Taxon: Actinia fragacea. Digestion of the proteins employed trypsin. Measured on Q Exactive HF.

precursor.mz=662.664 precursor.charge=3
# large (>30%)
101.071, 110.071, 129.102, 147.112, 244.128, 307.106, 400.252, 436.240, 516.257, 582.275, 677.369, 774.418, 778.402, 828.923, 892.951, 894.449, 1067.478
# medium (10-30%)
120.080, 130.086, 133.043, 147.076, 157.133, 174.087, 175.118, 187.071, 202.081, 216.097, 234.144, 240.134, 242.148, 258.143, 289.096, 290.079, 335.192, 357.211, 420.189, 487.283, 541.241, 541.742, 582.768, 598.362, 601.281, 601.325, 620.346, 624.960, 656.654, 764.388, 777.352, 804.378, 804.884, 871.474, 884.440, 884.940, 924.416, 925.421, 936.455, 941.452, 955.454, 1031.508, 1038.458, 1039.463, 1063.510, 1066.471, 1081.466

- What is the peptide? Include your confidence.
  * NSQTSDQRPTPPGPPPGPR, very strong

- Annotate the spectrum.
  101.071  Imm-Q
174.087  a2
175.118  y1
202.081  b2
436.240  y9^2
620.346  y6
656.654  p-18^3
677.369  y7
774.418  y8
778.402  y15^2
828.923  y16^2
871.474  y9
884.440  y17-17^2
884.940  y17-17^2+i
892.951  y17^2
Looks chimeric with: EGVNC[Carbamidomethyl]YNSPGVK/2 at m/z 662.30, with y1 147.112, b2 187.071, y4 400.252, y5 487.283, y6 601.325, y7 764.388, y8 924.416, y9 1038.458